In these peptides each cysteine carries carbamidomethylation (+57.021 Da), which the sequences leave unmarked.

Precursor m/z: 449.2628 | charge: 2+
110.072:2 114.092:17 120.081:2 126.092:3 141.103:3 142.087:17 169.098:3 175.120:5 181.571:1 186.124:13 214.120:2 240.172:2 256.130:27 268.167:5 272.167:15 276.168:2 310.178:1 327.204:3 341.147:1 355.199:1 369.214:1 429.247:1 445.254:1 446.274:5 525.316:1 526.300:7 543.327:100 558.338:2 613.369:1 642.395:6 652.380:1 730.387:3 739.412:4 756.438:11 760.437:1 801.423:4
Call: (+42.01)-VNVPK(+42.01)TR
How sure: confident
Calculated mass: 896.5080 Da
Precursor error: +3.4 ppm
Neutral mass: 896.511 Da
Stretches of unproven order: none
Peak labels: y4 = 543.327, b2 = 256.130, b1 = 142.087, a1 = 114.092, y4++ = 272.167, internal-NV-CO = 186.124, y6 = 756.438, y4-NH3 = 526.300, y5 = 642.395, internal-PK(+42.01) = 268.167, y1 = 175.120, y3 = 446.274, y6-NH3 = 739.412, a3 = 327.204, imm K(ac)-NH3 = 126.092, y2 = 276.168, internal-NV = 214.120, internal-PK(+42.01)-CO = 240.172, internal-PK(+42.01)T = 369.214, y3-NH3 = 429.247, b3 = 355.199, y4-H2O = 525.316

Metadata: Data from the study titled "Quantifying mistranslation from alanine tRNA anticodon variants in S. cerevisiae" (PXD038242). The sample was prepared from Saccharomyces cerevisiae. Conditions of this sample: material: cells; medium: medium lacking leucine and uracil. Digestion was done with trypsin. These are HCD spectra acquired on Orbitrap Eclipse.